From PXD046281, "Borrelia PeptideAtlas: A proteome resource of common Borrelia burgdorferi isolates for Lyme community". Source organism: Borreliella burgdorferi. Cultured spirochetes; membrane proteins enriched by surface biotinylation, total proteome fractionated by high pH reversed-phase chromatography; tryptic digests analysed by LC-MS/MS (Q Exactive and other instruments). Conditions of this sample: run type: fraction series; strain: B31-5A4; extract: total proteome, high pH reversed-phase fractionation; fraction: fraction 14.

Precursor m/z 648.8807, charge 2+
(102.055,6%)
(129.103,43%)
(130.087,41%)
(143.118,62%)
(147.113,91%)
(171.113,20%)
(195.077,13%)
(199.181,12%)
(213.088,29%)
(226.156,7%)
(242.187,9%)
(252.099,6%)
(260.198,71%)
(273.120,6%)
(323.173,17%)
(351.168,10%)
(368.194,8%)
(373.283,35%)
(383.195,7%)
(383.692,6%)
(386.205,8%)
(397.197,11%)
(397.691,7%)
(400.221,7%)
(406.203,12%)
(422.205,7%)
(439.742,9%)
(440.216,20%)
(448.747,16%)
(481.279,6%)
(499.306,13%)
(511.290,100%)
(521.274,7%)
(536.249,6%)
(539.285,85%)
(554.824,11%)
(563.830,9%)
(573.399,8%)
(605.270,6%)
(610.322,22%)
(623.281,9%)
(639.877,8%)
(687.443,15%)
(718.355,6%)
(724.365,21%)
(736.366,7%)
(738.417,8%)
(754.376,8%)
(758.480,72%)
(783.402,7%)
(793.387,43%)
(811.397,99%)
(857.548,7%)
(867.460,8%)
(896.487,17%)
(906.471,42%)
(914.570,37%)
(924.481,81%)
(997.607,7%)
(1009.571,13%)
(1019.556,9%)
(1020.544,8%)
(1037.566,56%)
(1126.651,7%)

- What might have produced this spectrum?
  (+42.01)-IGSIPWN(+0.98)IIIK - 0.99

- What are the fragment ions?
  147.113 = y1, 260.198 = y2, 373.283 = y3, 997.607 = y8, 499.306 = y8++, 811.397 = b7, 924.481 = b8, 1037.566 = b9, 129.103 = y1-H2O, 130.087 = y1-NH3, 242.187 = y2-H2O, 793.387 = b7-H2O, 906.471 = b8-H2O, 1019.556 = b9-H2O, 1020.544 = b9-NH3, 783.402 = a7, 896.487 = a8, 1009.571 = a9, 639.877 = parent-H2O++, 738.417 = int(PWN(+0.98)III)

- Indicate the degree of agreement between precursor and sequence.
  A theoretical m/z of 648.8817 puts the error at -1.6 ppm.

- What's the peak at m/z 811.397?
  m/z 811.397 represents b7, namely the first 7 residues (IGSIPWN), charge 1+.

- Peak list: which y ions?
  y1, y2, y3 and y8.